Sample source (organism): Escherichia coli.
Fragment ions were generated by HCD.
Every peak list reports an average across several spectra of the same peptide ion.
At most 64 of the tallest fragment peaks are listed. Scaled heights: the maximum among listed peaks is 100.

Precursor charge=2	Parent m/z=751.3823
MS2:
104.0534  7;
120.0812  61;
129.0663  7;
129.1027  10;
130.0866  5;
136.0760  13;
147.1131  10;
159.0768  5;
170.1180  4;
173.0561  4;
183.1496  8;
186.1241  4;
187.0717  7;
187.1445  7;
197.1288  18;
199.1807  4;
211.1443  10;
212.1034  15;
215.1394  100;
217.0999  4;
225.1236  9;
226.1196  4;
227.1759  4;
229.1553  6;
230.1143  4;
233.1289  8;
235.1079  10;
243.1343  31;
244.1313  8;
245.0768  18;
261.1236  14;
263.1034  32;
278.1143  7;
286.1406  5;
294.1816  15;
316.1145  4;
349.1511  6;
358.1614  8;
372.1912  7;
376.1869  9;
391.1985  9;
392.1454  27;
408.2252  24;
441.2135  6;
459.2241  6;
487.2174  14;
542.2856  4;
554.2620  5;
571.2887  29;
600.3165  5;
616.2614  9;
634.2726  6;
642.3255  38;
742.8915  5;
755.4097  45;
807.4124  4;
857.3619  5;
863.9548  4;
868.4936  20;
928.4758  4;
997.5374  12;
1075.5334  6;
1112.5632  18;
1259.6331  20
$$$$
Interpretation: EIFDEILAYNFK
Estimated confidence: 0.99
Not ruled out: none close
Molecular formula: C72H104N14O21
Share of listed intensity explained: 76%
Bonds covered: 10 of 11
Order taken from the database: E1-I2
Assigned peaks:
215.1394 → a2
120.0812 → immonium F
755.4097 → y6
642.3255 → y5
263.1034 → FD internal
243.1343 → b2
571.2887 → y4
392.1454 → FDE internal
408.2252 → y3
868.4936 → y7
1259.6331 → y10
245.0768 → DE internal
1112.5632 → y9
294.1816 → y2
487.2174 → b4-H2O
136.0760 → immonium Y
997.5374 → y8
147.1131 → y1
235.1079 → AY internal
129.1027 → y1-H2O
376.1869 → IFD internal
225.1236 → b2-H2O
616.2614 → b5-H2O
391.1985 → y3-NH3
358.1614 → DEI internal
278.1143 → YN internal
372.1912 → b3-H2O
634.2726 → b5
349.1511 → AYN internal
130.0866 → y1-NH3
554.2620 → y4-NH3
199.1807 → IL-CO internal
227.1759 → IL internal